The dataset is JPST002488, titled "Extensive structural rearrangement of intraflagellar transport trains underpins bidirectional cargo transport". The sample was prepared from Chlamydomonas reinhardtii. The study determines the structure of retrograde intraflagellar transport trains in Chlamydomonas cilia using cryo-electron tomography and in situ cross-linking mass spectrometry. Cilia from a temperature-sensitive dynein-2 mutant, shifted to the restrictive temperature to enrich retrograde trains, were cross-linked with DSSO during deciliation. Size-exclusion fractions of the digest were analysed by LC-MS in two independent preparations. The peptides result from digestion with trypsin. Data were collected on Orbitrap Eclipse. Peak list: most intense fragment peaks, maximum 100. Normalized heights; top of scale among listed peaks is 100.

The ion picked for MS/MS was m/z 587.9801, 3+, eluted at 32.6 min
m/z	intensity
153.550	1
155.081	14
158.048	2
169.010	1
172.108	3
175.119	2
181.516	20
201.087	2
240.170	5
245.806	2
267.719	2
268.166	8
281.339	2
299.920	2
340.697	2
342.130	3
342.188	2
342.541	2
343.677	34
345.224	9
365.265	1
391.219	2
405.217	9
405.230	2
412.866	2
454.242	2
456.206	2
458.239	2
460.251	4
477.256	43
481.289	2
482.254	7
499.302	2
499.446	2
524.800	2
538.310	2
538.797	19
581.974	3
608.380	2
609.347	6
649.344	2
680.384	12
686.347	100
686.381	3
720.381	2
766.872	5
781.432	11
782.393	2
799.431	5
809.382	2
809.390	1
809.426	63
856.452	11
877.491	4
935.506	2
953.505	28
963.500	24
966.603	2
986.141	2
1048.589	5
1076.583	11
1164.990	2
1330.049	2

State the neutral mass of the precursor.
Neutral mass: 1760.918 Da; formula: (m/z − 1.00728) × 3.

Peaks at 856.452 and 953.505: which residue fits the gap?
The separation is 97.053, consistent with proline (P) at residue mass 97.053.

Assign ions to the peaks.
175.119 -> y1; 345.224 -> y3; 460.251 -> y4; 686.347 -> y6; 343.677 -> y6^2; 799.431 -> y7; 856.452 -> y8; 953.505 -> y9; 477.256 -> y9^2; 342.188 -> b4; 538.310 -> b6; 609.347 -> b7; 680.384 -> b8; 340.697 -> b8^2; 809.426 -> b9; 405.217 -> b9^2; 963.500 -> b11; 482.254 -> b11^2; 1076.583 -> b12; 538.797 -> b12^2; 781.432 -> a9; 935.506 -> a11; 1048.589 -> a12; 581.974 -> precursor-H2O^3; 155.081 -> internal PG; 201.087 -> internal AE; 268.166 -> internal PVA; 342.130 -> internal PED

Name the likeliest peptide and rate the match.
GAGRPVAAEPGLPEDLGR
Estimated confidence: firm, 99%
Competing matches: none

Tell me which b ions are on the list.
b4, b6, b7, b8, b9, b11 and b12.

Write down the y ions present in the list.
y1, y3, y4, y6, y7, y8 and y9.

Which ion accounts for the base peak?
The signal at m/z 686.347 is annotated y6: the last 6 residues (PEDLGR), charge 1+.

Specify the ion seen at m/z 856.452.
That peak, m/z 856.452, is y8: the last 8 residues (GLPEDLGR), charge 1+.